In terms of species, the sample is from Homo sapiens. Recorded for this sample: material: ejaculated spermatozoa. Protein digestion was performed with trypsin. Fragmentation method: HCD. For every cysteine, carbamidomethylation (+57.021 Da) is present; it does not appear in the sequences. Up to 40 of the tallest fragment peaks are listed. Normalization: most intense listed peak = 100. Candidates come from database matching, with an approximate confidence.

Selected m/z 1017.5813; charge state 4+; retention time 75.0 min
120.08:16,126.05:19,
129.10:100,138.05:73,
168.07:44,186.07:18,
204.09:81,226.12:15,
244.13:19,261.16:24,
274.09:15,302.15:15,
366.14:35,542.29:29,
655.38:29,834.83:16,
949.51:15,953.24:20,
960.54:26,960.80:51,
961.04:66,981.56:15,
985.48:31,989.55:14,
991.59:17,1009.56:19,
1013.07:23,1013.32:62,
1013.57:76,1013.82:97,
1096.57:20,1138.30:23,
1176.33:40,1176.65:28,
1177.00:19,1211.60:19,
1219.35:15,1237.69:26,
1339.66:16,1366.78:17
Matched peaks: y2 +NK at 261.16, y8 at 949.51, y9 +F at 1096.57, y10 +D at 1211.60, y11 +Q at 1339.66, y30+++ at 1138.30, y34++++ at 960.54, b5 at 542.29, b6 +I at 655.38, b11 at 1237.69, b23+++ at 834.83, y1-H2O at 129.10, y2-NH3 at 244.13, precursor-H2O++++ at 1013.07, precursor-NH3++++ at 1013.32, immonium F at 120.08, y34++++ M+1 at 960.80, y34++++ M+2 at 961.04, precursor-NH3++++ M+1 at 1013.57, precursor-NH3++++ M+2 at 1013.82
Sequence: LDKGQIQEIVLVGGSTRIPKIQKLLQDFFNGKELNK (confidence 90%)
Mods: none | Chemical formula: C184H308N50O53 | Cleavages seen: 10 of 35 | Protein's organism: Homo sapiens | Order not fixed by the main ion series: L1-D2, K3-Q5, Q7-L11, V12-K23, F29-L34, N35-K36